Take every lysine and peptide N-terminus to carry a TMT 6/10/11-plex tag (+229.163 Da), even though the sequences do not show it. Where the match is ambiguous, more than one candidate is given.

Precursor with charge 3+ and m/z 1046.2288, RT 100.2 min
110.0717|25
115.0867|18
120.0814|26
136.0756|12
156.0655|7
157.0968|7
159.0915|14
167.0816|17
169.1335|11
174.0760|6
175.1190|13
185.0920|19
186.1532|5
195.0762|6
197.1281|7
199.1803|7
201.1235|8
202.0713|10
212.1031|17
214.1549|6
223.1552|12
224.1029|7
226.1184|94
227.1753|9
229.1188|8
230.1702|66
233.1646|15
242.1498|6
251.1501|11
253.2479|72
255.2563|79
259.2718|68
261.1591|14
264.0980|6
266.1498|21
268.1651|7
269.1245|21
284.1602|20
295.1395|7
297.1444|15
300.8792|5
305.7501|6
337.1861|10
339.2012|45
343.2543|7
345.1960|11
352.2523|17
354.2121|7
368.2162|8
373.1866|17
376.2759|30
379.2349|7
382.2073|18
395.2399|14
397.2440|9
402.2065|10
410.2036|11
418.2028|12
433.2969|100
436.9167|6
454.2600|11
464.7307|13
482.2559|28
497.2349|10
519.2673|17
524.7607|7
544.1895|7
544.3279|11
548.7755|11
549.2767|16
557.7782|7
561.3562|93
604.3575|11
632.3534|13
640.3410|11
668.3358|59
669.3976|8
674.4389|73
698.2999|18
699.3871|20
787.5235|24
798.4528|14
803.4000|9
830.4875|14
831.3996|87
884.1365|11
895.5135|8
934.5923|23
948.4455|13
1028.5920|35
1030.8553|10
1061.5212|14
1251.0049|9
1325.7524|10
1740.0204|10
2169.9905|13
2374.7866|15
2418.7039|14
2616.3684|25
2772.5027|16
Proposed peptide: DHWYPVSLIEDLNPSLPTPFQLLGR (0.90)
Mods: only the fixed ones
Elemental formula: C144[13C]4H223N34[15N]O40
Error: +1.6 ppm
Organism: Pisum sativum
Stretches of unproven order: V6-S7, L8-N13, P14-L16, P17-T18, P19-G24
Fragment matches:
  175.1190 y1
  830.4875 y7
  1028.5920 y9
  1325.7524 y12
  345.1960 b1
  482.2559 b2
  668.3358 b3
  831.3996 b4
  464.7307 b5++
  557.7782 b7++
  548.7755 b7-H2O++
  454.2600 a2
  640.3410 a3
  803.4000 a4
  110.0717 H immonium
  120.0814 F immonium
  136.0756 Y immonium
  159.0915 W immonium
  230.1702 whole tag

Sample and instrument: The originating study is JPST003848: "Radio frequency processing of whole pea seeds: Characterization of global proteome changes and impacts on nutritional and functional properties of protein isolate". The sample was obtained from Lathyrus oleraceus subsp. oleraceus. Sample conditions: material: seed protein isolate. Peptides were produced with trypsin as the protease. Measured on Q Exactive.